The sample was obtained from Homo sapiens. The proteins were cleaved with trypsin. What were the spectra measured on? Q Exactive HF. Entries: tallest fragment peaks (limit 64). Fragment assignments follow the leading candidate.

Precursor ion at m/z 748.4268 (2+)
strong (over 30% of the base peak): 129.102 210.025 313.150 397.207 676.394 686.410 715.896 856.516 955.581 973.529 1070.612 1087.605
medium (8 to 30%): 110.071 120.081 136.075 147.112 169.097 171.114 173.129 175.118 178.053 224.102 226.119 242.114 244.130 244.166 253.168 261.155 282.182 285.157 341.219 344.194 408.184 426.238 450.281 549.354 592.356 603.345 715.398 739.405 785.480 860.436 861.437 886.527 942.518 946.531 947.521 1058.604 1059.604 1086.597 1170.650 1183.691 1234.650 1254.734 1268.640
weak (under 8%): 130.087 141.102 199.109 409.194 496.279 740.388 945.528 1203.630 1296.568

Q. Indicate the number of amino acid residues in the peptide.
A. The peptide has 14 residues.

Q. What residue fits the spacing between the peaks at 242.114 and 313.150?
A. Delta = 71.036; match: alanine (A) (residue mass 71.037).

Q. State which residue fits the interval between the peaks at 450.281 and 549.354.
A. The difference is 99.073, which corresponds to valine (V), residue mass 99.068.

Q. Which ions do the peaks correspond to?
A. 147.112 = y1, 450.281 = y3, 549.354 = y4, 686.410 = y5, 785.480 = y6, 856.516 = y7, 955.581 = y8, 1070.612 = y9, 1183.691 = y10, 592.356 = y10^2, 1254.734 = y11, 676.394 = y12^2, 242.114 = b3, 313.150 = b4, 426.238 = b5, 129.102 = y1-H2O, 130.087 = y1-NH3, 224.102 = b3-H2O, 285.157 = a4, 739.405 = precursor-H2O^2, 282.182 = int. PAI, 397.207 = int. PAIN(+0.98), 496.279 = int. PAIN(+0.98)V, 110.071 = immonium H, 120.081 = immonium F

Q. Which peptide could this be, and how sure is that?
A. GSPAIN(+0.98)VAVHVFRK (confidence 99%)

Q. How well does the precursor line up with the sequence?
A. Calc. m/z 748.4226, error +5.6 ppm.

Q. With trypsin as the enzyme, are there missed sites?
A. 1 missed, following R13.